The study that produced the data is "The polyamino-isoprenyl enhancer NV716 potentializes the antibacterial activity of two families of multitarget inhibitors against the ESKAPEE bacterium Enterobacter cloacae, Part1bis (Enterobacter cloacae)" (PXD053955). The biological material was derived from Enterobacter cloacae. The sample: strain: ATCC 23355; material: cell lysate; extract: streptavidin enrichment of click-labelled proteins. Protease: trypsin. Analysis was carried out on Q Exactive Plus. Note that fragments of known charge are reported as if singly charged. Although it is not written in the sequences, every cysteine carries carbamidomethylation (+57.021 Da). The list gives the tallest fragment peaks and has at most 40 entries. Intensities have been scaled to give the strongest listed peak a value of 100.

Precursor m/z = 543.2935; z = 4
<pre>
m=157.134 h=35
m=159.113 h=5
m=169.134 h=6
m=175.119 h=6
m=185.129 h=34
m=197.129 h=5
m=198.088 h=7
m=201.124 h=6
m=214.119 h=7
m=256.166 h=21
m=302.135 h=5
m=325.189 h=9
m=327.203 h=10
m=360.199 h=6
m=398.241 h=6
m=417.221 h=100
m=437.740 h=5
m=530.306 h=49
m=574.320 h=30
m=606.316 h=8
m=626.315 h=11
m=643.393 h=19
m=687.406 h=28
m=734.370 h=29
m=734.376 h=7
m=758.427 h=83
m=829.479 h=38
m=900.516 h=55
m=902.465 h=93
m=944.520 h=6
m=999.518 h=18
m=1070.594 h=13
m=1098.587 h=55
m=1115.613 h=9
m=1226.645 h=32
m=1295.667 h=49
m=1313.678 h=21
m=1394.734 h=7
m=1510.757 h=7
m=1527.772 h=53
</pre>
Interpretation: LFAHHQPAPVQSVDLLGQGR
P(correct): 99%
Mods: none
Formula: C97H152N30O27
Matched intensity: 59%
Bonds covered: 12 of 19
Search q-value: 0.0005
Protein match: Phosphoribosylformylglycinamidine synthase (purL, A0A7H8UE33)
Organism: Enterobacter cloacae
Precursor neutral mass: 2169.145 Da
Stretches of unproven order: L1-H5, P7-A8, V13-D14, Q18-G19
Ions assigned: 169.134: int PV-CO, 175.119: y(1), 197.129: int PV, 302.135: int SVD, 325.189: int PVQ, 360.199: y(3), 417.221: y(4), 530.306: y(5), 606.316: b(5), 626.315: int PVQSVD, 643.393: y(6), 734.376: b(6), 902.465: b(8), 944.520: y(9), 999.518: b(9), 1070.594: a(10), 1098.587: b(10), 1226.645: b(11), 1295.667: b(12)-H2O, 1313.678: b(12), 1394.734: b(13)-H2O, 1510.757: b(14)-NH3, 1527.772: b(14)